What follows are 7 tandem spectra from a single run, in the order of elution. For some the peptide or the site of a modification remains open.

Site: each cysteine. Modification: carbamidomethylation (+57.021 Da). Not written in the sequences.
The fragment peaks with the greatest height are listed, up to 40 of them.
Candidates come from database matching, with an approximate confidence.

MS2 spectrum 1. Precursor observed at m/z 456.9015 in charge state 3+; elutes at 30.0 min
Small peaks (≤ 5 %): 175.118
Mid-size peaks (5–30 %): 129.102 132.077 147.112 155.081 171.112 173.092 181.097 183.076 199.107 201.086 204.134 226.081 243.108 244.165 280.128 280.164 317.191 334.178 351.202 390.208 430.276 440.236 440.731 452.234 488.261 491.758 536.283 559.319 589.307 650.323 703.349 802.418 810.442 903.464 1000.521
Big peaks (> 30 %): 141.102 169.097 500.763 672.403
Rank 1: Q(deam)APAPTVNTHFGK
Match probability: 99%
Chemical formula: C61H93N17O19
Interpreted peaks: 147.112 y1, 204.134 y2, 351.202 y3, 488.261 y4, 589.307 y5, 703.349 y6, 802.418 y7, 903.464 y8, 452.234 y8^2, 1000.521 y9, 500.763 y9^2, 536.283 y10^2, 390.208 y11^3, 201.086 b2, 129.102 y1-18, 334.178 y3-17, 491.758 y9-18^2, 183.076 b2-18, 280.128 b3-18, 173.092 a2, 141.102 internal AP-28, 169.097 internal AP, 171.112 internal PT-28, 181.097 internal PT-18, 199.107 internal PT, 650.323 internal PTVNTH

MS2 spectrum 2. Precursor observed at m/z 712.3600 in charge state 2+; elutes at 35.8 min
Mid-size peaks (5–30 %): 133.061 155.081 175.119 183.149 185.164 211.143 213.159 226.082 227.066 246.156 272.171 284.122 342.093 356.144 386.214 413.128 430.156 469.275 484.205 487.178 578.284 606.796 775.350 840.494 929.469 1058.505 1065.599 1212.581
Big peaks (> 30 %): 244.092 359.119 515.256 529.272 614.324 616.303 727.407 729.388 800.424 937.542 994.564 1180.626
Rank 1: DQDAGPLLVENPR
Match probability: 99%
Chemical formula: C60H98N18O22
Interpreted peaks: 175.119 y1, 272.171 y2, 386.214 y3, 515.256 y4, 614.324 y5, 727.407 y6, 840.494 y7, 937.542 y8, 469.275 y8^2, 994.564 y9, 1065.599 y10, 1180.626 y11, 244.092 b2, 359.119 b3, 430.156 b4, 487.178 b5, 226.082 b2-18, 227.066 b2-17, 342.093 b3-17, 413.128 b4-17, 155.081 internal GP, 183.149 internal PL-28, 185.164 internal LV-28, 211.143 internal PL, 213.159 internal LV

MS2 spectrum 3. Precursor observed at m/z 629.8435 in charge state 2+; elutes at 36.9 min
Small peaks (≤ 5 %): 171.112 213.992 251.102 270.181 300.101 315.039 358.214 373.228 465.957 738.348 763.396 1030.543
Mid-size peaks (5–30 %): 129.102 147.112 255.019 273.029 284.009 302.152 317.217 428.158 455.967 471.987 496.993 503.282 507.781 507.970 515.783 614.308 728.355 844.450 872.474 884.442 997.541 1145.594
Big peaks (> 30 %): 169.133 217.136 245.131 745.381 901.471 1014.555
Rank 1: IMLGVNQGEGLK
Match probability: 99%
Chemical formula: C54H95N15O17S
Interpreted peaks: 147.112 y1, 317.217 y3, 503.282 y5, 745.381 y7, 844.450 y8, 901.471 y9, 1014.555 y10, 507.781 y10^2, 1145.594 y11, 245.131 b2, 358.214 b3, 129.102 y1-18, 614.308 y6-17, 728.355 y7-17, 884.442 y9-17, 217.136 a2, 171.112 internal LG, 270.181 internal LGV, 302.152 internal MLG

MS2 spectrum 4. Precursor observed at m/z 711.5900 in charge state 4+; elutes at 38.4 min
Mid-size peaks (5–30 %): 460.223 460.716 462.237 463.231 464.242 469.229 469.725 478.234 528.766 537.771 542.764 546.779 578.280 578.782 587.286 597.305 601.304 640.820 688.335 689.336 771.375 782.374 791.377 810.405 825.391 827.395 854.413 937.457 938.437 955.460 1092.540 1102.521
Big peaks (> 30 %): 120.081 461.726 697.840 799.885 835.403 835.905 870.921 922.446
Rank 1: QTLHPYNTFAAGFNSTGLPHSHSTTR as its M+1 isotope
Match probability: 85%
Chemical formula: C125H184N38O39
Interpreted peaks: 464.242 y4, 601.304 y5, 688.335 y6, 825.391 y7, 922.446 y8, 461.726 y8^2, 546.779 y10^2, 597.305 y11^2, 640.820 y12^2, 697.840 y13^2, 771.375 y14^2, 799.885 y15^2, 835.403 y16^2, 870.921 y17^2, 854.413 b7, 955.460 b8, 478.234 b8^2, 1102.521 b9, 587.286 b10^2, 537.771 y10-18^2, 791.377 y15-17^2, 463.231 b4-17, 937.457 b8-18, 938.437 b8-17, 469.229 b8-18^2, 469.725 b8-17^2, 542.764 b9-18^2, 578.280 b10-18^2, 120.081 immonium F, 578.782 b10-18^2 iso1, 689.336 y6 iso1, 835.905 y16^2 iso1

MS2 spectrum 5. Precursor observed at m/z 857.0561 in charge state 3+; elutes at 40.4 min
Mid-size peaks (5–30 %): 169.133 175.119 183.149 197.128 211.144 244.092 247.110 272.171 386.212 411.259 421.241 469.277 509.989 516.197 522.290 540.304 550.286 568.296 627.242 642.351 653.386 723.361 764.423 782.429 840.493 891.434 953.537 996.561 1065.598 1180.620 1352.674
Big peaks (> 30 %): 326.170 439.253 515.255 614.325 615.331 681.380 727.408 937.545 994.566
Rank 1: SNENAQGSWN(deam)GDQDAGPLLVENPR
Match probability: 75%
Next best: SNENAQ(deam)GSWNGDQDAGPLLVENPR, 10%; SNENAQGSWNGDQ(deam)DAGPLLVENPR, 10%
Interpreted peaks, taking the likeliest candidate: 175.119 y1, 272.171 y2, 386.212 y3, 515.255 y4, 614.325 y5, 727.408 y6, 840.493 y7, 937.545 y8, 469.277 y8^2, 994.566 y9, 1065.598 y10, 1180.620 y11, 627.242 b6-17, 183.149 internal PL-28, 211.144 internal PL, 244.092 internal NE

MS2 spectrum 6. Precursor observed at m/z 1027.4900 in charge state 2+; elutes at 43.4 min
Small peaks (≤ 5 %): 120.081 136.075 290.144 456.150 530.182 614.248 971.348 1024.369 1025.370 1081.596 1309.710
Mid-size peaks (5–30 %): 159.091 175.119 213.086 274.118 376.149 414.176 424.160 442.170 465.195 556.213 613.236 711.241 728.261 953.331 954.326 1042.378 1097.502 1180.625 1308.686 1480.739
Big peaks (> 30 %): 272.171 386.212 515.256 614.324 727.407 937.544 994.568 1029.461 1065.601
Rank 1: QGSWNGDQDAGPLLVENPR as its M+1 isotope
Match probability: 90%
Chemical formula: C87H133N27O31
Interpreted peaks: 175.119 y1, 272.171 y2, 386.212 y3, 515.256 y4, 614.324 y5, 727.407 y6, 937.544 y8, 994.568 y9, 1065.601 y10, 1180.625 y11, 1308.686 y12, 1480.739 y14, 442.170 b4-17, 556.213 b5-17, 613.236 b6-17, 728.261 b7-17, 971.348 b9-17, 1042.378 b10-17, 274.118 internal SW, 159.091 immonium W

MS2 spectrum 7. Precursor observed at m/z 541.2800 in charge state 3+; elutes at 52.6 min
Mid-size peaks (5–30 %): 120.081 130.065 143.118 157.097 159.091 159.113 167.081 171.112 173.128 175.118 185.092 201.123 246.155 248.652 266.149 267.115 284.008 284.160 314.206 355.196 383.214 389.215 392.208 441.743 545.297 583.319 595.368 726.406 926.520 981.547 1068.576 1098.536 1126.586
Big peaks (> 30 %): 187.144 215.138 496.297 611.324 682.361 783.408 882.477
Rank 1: (ac)-WVEPSVVTADLHAR
Match probability: 99%
Chemical formula: C73H112N20O22
Interpreted peaks: 175.118 y1, 246.155 y2, 383.214 y3, 496.297 y4, 248.652 y4^2, 611.324 y5, 682.361 y6, 783.408 y7, 392.208 y7^2, 882.477 y8, 441.743 y8^2, 981.547 y9, 1068.576 y10, 583.319 y11^2, 389.215 y11^3, 157.097 internal PS-28, 167.081 internal PS-18, 173.128 internal VT-28, 185.092 internal PS, 201.123 internal VT, 266.149 internal PSV-18, 284.160 internal PSV, 159.091 immonium W

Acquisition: This one is from Homo sapiens. The technique used to fragment the peptides was HCD.